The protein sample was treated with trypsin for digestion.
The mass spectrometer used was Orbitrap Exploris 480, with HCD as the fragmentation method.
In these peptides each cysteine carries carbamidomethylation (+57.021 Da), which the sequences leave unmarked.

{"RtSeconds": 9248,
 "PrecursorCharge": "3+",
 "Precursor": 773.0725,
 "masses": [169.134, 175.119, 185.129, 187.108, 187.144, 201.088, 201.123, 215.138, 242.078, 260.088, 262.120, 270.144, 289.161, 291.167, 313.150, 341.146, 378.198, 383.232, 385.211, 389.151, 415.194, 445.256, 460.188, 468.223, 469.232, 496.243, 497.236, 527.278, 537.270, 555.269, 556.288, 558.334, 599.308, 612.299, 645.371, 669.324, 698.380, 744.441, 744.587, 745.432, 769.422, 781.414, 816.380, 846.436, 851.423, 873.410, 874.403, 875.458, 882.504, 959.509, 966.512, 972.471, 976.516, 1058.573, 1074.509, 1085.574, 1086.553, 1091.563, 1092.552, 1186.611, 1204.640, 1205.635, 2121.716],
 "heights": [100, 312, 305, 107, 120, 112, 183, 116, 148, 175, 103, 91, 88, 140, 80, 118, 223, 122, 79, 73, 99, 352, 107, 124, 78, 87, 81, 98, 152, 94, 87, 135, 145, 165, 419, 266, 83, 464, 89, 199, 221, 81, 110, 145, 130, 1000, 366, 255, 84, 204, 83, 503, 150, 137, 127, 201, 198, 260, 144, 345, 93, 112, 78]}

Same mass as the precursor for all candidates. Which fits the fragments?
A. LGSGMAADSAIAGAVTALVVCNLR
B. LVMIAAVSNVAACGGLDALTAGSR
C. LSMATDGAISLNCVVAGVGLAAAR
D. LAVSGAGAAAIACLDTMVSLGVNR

Option D, LAVSGAGAAAIACLDTMVSLGVNR. Matched ions (b and y): 1 for A, 1 for B, 3 for C and 13 for D.

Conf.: confident
Fragment annotation:
y1	175.119
b2	185.129
y2	289.161
int(CLD)	389.151
y4	445.256
int(ACLD)	460.188
y10-H2O²⁺	537.270
y5	558.334
y6	645.371
b9	698.380
y7	744.441
b10	769.422
b11	882.504
y9-NH3	959.509
y9	976.516
y10-NH3	1074.509
y10	1091.563
y11-H2O	1186.611
y11	1204.640
y11 13C	1205.635
Likely interfering peptide: GDSVTLVGFGSFSSGK, 2+, precursor 772.88. Ions: b3 260.088, y3 291.167, y4 378.198, y6 612.299, y7 669.324, y9 873.410